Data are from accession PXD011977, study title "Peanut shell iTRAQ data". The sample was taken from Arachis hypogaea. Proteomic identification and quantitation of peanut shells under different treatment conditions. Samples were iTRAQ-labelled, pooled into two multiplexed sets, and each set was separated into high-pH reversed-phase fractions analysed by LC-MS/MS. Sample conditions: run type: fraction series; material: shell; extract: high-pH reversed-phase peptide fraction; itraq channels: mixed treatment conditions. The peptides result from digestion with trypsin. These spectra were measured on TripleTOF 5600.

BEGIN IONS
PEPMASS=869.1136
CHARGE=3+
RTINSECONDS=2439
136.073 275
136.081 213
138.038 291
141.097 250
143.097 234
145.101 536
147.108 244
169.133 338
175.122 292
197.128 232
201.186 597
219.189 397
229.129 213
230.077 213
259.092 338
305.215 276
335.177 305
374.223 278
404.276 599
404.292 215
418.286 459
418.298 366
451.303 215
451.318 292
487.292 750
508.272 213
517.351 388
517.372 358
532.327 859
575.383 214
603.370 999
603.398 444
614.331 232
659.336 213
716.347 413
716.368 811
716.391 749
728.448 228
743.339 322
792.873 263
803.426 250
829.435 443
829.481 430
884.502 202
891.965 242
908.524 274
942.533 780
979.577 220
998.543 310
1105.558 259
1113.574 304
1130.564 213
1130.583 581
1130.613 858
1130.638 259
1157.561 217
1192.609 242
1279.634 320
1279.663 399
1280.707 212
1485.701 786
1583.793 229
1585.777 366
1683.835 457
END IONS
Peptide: [iTRAQ8plex]-LNAPTTNNPVSSYLLGGDLQAR - 0.99
Precursor mass error: -24.0 ppm; Cleavages seen: 14 of 21; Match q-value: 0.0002; Order taken from the database: P4-N8, P9-V10, G17-D18, Q20-A21
Fragment annotation: 603.370 b3, 532.327 b2, 1130.613 b8, 716.368 y7, 942.533 y9, 487.292 y4, 829.435 y8, 1279.663 y12, 418.298 b1, 998.543 b7-H2O, 1113.574 b8-NH3, 175.122 y1, 374.223 y3, 305.215 intact tag, 136.073 imm Y, 1105.558 y10, 1192.609 y11, 575.383 a3, 230.077 int(GGD), 659.336 y6, 229.129 y2-NH3, 884.502 b6-H2O